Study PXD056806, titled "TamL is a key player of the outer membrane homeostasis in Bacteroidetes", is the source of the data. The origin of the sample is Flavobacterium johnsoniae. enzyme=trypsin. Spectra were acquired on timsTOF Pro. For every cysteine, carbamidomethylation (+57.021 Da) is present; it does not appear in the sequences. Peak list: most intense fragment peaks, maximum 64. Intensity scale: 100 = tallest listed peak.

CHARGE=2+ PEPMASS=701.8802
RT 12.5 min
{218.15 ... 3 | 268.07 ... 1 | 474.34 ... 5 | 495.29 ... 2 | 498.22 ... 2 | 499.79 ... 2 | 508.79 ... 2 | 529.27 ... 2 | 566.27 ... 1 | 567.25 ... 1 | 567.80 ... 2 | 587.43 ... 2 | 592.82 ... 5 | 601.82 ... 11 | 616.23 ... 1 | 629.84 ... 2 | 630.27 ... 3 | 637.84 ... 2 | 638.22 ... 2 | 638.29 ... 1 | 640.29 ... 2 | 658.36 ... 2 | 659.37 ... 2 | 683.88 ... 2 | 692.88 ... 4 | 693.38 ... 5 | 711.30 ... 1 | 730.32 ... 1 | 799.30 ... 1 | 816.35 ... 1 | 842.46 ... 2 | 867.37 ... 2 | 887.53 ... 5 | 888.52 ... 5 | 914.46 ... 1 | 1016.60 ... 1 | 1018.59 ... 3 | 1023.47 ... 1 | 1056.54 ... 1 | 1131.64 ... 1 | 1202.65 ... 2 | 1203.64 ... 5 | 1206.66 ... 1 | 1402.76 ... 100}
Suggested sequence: SIADENADLKKAK [confident, 99%]
PTMs: none
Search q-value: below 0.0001
Source protein: Chemotaxis protein MotB (SAMN05444388_10823, A0A1M6PAU9)
Stretches of unproven order: A3-D4, A7-D8, A12-K13
Fragment annotation:
{218.15 ... 3 [y(2)] | 268.07 ... 1 [?] | 474.34 ... 5 [y(4)] | 495.29 ... 2 [?] | 498.22 ... 2 [b(5)-H2O] | 499.79 ... 2 [y(9)-H2O++] | 508.79 ... 2 [y(9)++] | 529.27 ... 2 [b(10)++] | 566.27 ... 1 [?] | 567.25 ... 1 [?] | 567.80 ... 2 [?] | 587.43 ... 2 [y(5)] | 592.82 ... 5 [y(11)-H2O++] | 601.82 ... 11 [y(11)++] | 616.23 ... 1 [?] | 629.84 ... 2 [?] | 630.27 ... 3 [b(6)] | 637.84 ... 2 [?] | 638.22 ... 2 [?] | 638.29 ... 1 [?] | 640.29 ... 2 [?] | 658.36 ... 2 [y(12)++] | 659.37 ... 2 [?] | 683.88 ... 2 [?] | 692.88 ... 4 [parent-H2O++] | 693.38 ... 5 [parent-H2O++ isotope] | 711.30 ... 1 [?] | 730.32 ... 1 [?] | 799.30 ... 1 [b(8)-NH3] | 816.35 ... 1 [b(8)] | 842.46 ... 2 [?] | 867.37 ... 2 [?] | 887.53 ... 5 [y(8)] | 888.52 ... 5 [?] | 914.46 ... 1 [?] | 1016.60 ... 1 [?] | 1018.59 ... 3 [?] | 1023.47 ... 1 [?] | 1056.54 ... 1 [?] | 1131.64 ... 1 [?] | 1202.65 ... 2 [y(11)] | 1203.64 ... 5 [?] | 1206.66 ... 1 [?] | 1402.76 ... 100 [parent]}